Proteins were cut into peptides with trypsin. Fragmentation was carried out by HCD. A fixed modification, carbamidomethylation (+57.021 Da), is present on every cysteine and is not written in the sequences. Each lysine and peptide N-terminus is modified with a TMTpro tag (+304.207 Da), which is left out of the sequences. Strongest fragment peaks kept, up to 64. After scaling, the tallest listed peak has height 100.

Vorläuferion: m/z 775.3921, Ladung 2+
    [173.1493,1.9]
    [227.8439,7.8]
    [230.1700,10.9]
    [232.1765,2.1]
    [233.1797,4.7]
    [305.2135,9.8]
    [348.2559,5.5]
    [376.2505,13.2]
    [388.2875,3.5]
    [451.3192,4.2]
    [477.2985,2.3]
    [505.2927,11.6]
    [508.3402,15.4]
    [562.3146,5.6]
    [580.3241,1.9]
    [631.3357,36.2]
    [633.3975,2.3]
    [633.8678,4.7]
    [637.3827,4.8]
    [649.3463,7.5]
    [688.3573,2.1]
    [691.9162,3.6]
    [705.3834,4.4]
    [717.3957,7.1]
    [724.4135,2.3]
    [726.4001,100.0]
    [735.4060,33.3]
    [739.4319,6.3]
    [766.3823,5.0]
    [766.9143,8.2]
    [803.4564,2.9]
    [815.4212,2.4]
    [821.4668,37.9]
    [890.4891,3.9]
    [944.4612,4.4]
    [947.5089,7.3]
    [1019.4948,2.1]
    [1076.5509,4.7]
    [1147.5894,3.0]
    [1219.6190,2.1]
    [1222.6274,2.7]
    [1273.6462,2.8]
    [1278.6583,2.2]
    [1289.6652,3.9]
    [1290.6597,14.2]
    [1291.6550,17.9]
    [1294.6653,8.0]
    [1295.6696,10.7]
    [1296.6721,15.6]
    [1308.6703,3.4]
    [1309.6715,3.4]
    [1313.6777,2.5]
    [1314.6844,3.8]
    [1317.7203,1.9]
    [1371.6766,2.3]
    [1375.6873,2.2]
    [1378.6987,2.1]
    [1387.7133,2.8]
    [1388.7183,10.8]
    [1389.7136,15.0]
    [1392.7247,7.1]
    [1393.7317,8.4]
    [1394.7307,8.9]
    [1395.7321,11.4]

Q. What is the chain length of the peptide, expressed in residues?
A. It has 9 residues.

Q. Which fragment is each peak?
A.
m/z 451.3192: y1 +K
m/z 508.3402: y2 +G
m/z 637.3827: y3 +E
m/z 724.4135: y4 +S
m/z 821.4668: y5 +P
m/z 376.2505: b1 +A
m/z 505.2927: b2 +E
m/z 562.3146: b3 +G
m/z 803.4564: y5-H2O
m/z 890.4891: y6-H3PO4
m/z 947.5089: y7-H3PO4
m/z 1076.5509: y8-H3PO4
m/z 631.3357: b4-H3PO4
m/z 815.4212: b6-H3PO4
m/z 944.4612: b7-H3PO4
m/z 348.2559: a1
m/z 477.2985: a2
m/z 726.4001: parent-H3PO4 2+
m/z 766.3823: parent-H2O 2+
m/z 305.2135: tag ion

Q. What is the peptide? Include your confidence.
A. AEGS[Phospho]PSEGK
Estimated confidence: confident
Runners-up: none

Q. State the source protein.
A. Ribosome-binding protein 1 (RRBP1, Q9P2E9), residues 570 to 578.

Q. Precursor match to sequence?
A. m/z calculated: 775.3914. Resulting error: +0.9 ppm.

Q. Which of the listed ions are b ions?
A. b1, b2 and b3.

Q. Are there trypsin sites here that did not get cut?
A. No missed cleavages.